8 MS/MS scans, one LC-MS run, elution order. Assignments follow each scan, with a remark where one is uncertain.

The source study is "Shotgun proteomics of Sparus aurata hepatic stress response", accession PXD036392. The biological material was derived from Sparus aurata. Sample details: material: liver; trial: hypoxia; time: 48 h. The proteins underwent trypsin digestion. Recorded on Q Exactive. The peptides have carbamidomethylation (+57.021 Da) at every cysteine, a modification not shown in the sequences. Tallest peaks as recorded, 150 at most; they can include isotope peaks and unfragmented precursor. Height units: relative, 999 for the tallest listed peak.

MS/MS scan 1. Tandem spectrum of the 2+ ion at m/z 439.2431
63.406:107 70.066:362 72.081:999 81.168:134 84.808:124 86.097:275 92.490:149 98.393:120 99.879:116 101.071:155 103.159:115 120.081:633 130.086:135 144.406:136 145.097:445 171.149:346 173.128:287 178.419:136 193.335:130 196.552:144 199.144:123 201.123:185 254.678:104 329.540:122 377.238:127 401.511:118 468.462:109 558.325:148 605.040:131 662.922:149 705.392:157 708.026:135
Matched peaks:
mz,ion
558.33,y6
705.39,y7
130.09,y1-NH3
145.10,a2
70.07,imm. P
86.10,imm. L/I
120.08,imm. F
Candidate sequences: {"TAFGSPIGK": "probable"}
Molecular formula: C40H64N10O12
Bonds covered: 2 of 8
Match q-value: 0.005

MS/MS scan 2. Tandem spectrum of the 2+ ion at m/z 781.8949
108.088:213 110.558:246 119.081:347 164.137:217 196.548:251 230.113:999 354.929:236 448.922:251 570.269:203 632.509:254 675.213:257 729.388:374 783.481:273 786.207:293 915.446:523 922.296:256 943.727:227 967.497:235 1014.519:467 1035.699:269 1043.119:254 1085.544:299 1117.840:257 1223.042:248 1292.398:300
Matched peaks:
mz,ion
729.39,y6
915.45,y8
1014.52,y9
1085.54,y10
230.11,b2
Candidate sequences: {"TQFTAVADTPENLR": "probable"}
Molecular formula: C67H107N19O24
Bonds covered: 5 of 13
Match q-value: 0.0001

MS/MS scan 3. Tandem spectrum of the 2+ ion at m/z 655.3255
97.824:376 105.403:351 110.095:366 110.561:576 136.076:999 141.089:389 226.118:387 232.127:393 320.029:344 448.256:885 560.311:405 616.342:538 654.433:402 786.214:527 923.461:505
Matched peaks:
mz,ion
448.26,y4
616.34,y6
923.46,y9
136.08,imm. Y
Candidate sequences: {"ADLSYGSPAPFGK": "probable"}
Molecular formula: C60H88N14O19
Bonds covered: 3 of 12
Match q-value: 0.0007

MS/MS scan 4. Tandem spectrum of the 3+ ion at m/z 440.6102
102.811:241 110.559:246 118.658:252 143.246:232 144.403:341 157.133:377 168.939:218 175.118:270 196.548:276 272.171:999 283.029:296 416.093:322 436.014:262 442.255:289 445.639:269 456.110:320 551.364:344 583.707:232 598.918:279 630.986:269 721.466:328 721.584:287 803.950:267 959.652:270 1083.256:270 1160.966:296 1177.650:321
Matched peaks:
mz,ion
175.12,y1
272.17,y2
551.36,b5
721.47,b7
157.13,a2
Candidate sequences: {"AIRPILGIVDPR": "probable"}
Molecular formula: C60H106N18O15
Bonds covered: 4 of 11
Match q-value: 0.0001

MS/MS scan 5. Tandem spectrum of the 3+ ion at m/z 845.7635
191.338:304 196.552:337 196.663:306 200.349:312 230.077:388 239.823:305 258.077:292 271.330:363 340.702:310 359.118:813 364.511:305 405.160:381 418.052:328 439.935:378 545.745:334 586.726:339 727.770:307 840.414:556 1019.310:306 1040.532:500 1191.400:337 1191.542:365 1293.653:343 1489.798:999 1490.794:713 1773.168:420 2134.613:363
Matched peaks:
mz,ion
840.41,y8
1040.53,y10
1489.80,y15
230.08,b2
359.12,b3
1490.79,y15 M+1
Candidate sequences: {"DNEMVTDIKPGPVVTVSTSAGVYR": "uncertain"}

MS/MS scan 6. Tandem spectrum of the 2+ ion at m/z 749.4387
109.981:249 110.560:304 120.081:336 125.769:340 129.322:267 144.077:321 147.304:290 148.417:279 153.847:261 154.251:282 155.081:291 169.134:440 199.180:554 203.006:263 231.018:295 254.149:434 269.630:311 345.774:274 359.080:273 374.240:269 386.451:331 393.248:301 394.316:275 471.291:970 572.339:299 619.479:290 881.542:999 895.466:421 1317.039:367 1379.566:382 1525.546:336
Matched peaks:
mz,ion
374.24,y3
471.29,y4
572.34,y5
881.54,y8
254.15,int(PGV)
Candidate sequences: {"IPGVSYPVLTPNLK": "probable"}
Molecular formula: C71H116N16O19
Bonds covered: 4 of 13
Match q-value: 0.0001

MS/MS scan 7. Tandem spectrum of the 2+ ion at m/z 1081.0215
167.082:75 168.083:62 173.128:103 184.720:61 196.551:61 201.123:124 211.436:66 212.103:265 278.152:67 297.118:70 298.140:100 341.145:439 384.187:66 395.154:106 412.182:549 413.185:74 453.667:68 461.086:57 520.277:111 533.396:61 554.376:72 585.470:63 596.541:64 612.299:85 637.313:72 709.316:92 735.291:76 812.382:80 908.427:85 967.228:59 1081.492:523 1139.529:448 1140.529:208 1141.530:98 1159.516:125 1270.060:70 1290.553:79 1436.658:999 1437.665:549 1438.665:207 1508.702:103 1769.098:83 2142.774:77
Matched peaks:
mz,ion
278.15,y2
520.28,y4
812.38,y6
1139.53,y9
1436.66,y12
201.12,b2
637.31,b6-NH3
173.13,a2
298.14,int(EAP)
341.15,int(PNE)
412.18,int(PNEA)
413.19,int(PNEA) M+1
1140.53,y9 M+1
1141.53,y9 M+2
1437.67,y12 M+1
1438.67,y12 M+2
Candidate sequences: {"SLIPNEAPAEPETYEEIMK": "probable"}
Molecular formula: C95H149N21O34S
Bonds covered: 6 of 18
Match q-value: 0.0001

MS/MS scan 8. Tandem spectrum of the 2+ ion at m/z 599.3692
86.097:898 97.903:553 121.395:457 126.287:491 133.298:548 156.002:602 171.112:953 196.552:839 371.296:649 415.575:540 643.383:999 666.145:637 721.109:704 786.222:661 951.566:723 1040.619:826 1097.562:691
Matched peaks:
mz,ion
643.38,y5
171.11,b2
86.10,imm. L/I
Candidate sequences: {"GLASLLQVQLR": "uncertain"}